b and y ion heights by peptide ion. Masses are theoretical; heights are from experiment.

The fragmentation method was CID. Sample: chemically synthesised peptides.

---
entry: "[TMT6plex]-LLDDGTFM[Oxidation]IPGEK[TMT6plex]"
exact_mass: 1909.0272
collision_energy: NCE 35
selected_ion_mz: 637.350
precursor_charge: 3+
mz: [330.200, 343.254, 376.276, 386.742, 460.260, 505.318, 533.794, 562.340, 571.365, 584.318, 612.828, 659.393, 686.392, 743.414, 772.477, 844.461, 991.530, 1138.565, 1251.649]
abundance: [56, 43, 12, 7, 3, 6, 3, 13, 18, 2, 13, 100, 2, 1, 4, 3, 4, 11, 15]
annotation: ["y4²⁺", "b1", "y1", "y5²⁺", "y6²⁺", "y2", "y7²⁺", "y3", "b3", "y8²⁺", "y9²⁺", "y4", "b4", "b5", "y5", "b6", "b7", "b8", "b9"]

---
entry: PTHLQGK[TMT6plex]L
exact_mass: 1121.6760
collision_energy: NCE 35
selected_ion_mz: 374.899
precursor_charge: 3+
mz: [132.102, 225.129, 289.158, 317.669, 336.167, 337.724, 394.266, 449.251, 462.795, 489.360, 496.298, 513.319, 546.381, 674.440]
abundance: [12, 6, 56, 25, 28, 37, 19, 37, 9, 19, 100, 47, 97, 6]
annotation: ["y1", "b4²⁺", "b5²⁺", "b6²⁺", "b3", "y4²⁺", "y5²⁺", "b4", "y6²⁺", "y2", "b7²⁺", "y7²⁺", "y3", "y4"]

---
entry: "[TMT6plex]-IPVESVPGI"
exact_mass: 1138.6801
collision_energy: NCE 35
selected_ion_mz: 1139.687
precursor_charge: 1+
mz: [343.254, 539.375, 668.418, 755.450, 797.440, 854.518, 951.571, 1008.593]
abundance: [7, 4, 19, 53, 7, 100, 3, 5]
annotation: ["b1", "b3", "b4", "b5", "y8", "b6", "b7", "b8"]

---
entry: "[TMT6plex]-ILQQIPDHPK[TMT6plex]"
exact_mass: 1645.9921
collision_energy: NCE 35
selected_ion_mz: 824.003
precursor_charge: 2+
mz: [343.254, 376.276, 456.338, 473.328, 584.397, 587.843, 610.387, 636.369, 652.880, 712.456, 725.414, 825.540, 922.592, 935.551, 1037.619, 1063.610, 1174.678, 1191.668, 1271.731, 1304.752]
abundance: [8, 27, 10, 96, 14, 1, 86, 2, 6, 65, 3, 4, 1, 9, 100, 4, 39, 2, 1, 11]
annotation: ["b1", "y1", "b2", "y2", "b3", "b8²⁺", "y3", "b9²⁺", "y9²⁺", "b4", "y4", "b5", "b6", "y6", "b7", "y7", "b8", "y8", "b9", "y9"]

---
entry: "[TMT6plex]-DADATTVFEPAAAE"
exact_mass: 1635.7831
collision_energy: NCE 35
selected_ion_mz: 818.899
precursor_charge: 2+
mz: [290.135, 458.225, 531.261, 587.267, 602.298, 703.346, 734.336, 804.394, 833.404, 903.462, 934.452, 1035.499, 1050.531, 1179.573, 1347.663, 1418.700]
abundance: [1, 54, 2, 29, 2, 6, 47, 8, 4, 77, 3, 2, 41, 100, 3, 2]
annotation: ["y3", "y5", "b3", "y6", "b4", "b5", "y7", "b6", "y8", "b7", "y9", "y10", "b8", "b9", "b11", "b12"]

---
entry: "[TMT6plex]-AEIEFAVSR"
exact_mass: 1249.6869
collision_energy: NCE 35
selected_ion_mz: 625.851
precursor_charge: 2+
mz: [175.119, 262.151, 301.207, 361.219, 411.229, 430.250, 432.257, 543.334, 579.325, 672.377, 708.367, 819.445, 821.452, 890.482, 950.494, 989.551, 1076.583]
abundance: [1, 3, 20, 3, 2, 56, 7, 23, 85, 100, 20, 46, 50, 68, 30, 40, 25]
annotation: ["y1", "y2", "b1", "y3", "y7²⁺", "b2", "y4", "b3", "y5", "b4", "y6", "b5", "y7", "b6", "y8", "b7", "b8"]

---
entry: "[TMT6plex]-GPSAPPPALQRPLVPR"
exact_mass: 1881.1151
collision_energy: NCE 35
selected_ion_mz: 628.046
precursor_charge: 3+
mz: [272.172, 287.192, 369.243, 371.240, 384.244, 433.272, 471.276, 484.324, 489.814, 525.333, 542.314, 581.377, 639.366, 651.380, 670.912, 699.906, 706.430, 736.419, 737.478, 749.946, 756.448, 798.473, 805.983, 833.472, 854.509, 865.537, 904.509, 978.621, 1017.593, 1145.652, 1146.711]
abundance: [9, 17, 4, 4, 4, 9, 11, 6, 6, 6, 100, 58, 11, 34, 47, 6, 15, 8, 4, 6, 21, 77, 40, 4, 45, 11, 6, 2, 6, 2, 2]
annotation: ["y2", "b1", "y6²⁺", "y3", "b2", "y7²⁺", "b3", "y4", "y8²⁺", "y9²⁺", "b4", "y5", "b5", "b11²⁺", "y12²⁺", "b12²⁺", "y13²⁺", "b6", "y6", "y14²⁺", "b13²⁺", "y15²⁺", "b14²⁺", "b7", "b15²⁺", "y7", "b8", "y8", "b9", "b10", "y10"]

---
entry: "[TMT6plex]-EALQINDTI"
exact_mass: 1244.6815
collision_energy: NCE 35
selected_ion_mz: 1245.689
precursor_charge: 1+
mz: [359.213, 430.250, 543.334, 671.393, 784.477, 898.520, 1013.547, 1114.594]
abundance: [4, 8, 19, 50, 39, 18, 100, 30]
annotation: ["b1", "b2", "b3", "b4", "b5", "b6", "b7", "b8"]